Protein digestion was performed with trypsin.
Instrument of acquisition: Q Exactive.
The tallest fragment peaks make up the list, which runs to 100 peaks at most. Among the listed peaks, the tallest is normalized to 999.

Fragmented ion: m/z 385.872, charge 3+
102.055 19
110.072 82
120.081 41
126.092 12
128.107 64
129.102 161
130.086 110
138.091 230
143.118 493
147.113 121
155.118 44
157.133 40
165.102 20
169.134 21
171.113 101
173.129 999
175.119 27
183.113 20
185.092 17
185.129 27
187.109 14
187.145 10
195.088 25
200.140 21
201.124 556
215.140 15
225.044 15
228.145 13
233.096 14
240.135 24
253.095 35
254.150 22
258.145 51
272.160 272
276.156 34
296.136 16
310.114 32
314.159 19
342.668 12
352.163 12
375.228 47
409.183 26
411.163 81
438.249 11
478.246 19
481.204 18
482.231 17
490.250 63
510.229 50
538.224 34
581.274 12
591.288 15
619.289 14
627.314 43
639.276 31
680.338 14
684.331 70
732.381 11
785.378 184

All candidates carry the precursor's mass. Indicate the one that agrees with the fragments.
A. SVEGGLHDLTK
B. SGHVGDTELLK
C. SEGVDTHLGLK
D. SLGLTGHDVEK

SLGLTGHDVEK, candidate D. How many b and y ions match? 3 for A, 2 for B, 1 for C and 12 for D.

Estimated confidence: 0.99
Ion assignments: {"a2": 173.13, "b2": 201.12, "internal-LG-CO": 143.12, "internal-GLT": 272.16, "y7": 785.38, "y1-H2O": 129.10, "y1": 147.11, "y1-NH3": 130.09, "internal-LG": 171.11, "immonium H": 110.07, "internal-TGHD": 411.16, "y6": 684.33, "y4": 490.25, "b3": 258.15, "y3": 375.23, "y5": 627.31, "internal-HD": 253.10, "y2": 276.16, "internal-GHD": 310.11, "internal-GHDV": 409.18, "internal-GH": 195.09, "b3-H2O": 240.14, "internal-GLT-H2O": 254.15, "b2-H2O": 183.11, "y5++": 314.16, "y9++": 478.25, "immonium E": 102.06, "internal-HDVE": 481.20, "internal-TGH": 296.14, "internal-LT": 215.14, "internal-HDV": 352.16, "y6++": 342.67, "internal-LT-CO": 187.15}